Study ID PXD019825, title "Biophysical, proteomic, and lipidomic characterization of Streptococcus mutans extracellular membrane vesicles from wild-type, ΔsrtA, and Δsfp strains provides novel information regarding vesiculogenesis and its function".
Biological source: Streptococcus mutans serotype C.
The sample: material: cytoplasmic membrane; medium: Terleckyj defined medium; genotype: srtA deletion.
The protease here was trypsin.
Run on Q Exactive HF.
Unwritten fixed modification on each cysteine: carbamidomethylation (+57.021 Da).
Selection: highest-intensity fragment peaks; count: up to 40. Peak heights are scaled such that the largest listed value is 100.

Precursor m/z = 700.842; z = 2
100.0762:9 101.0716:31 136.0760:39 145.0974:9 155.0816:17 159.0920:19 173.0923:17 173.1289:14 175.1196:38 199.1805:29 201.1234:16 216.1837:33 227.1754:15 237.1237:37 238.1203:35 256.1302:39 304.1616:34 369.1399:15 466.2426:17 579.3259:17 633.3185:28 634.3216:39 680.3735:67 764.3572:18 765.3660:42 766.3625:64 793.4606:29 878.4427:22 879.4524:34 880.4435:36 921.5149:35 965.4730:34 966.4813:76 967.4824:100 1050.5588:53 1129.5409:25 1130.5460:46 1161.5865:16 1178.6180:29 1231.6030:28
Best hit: ATTYSIMSIEER
Estimated probability: 0.90
Formula: C59H97N15O22S | Calculated monoisotopic mass: 1399.6653 Da | Share of listed intensity explained: 19% | Backbone bonds with an ion: 5 of 11 | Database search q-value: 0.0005 | Source protein: Large ribosomal subunit assembly factor BipA (typA, A0AAX1JZJ9) | Residues: 501-512 | Species: Streptococcus mutans | Precursor neutral mass: 1399.669 Da
Assignments:
136.0760  imm. Y
145.0974  a2
155.0816  b2-H2O
173.0923  b2
175.1196  y1
256.1302  b3-H2O
304.1616  y2
633.3185  y5
764.3572  y6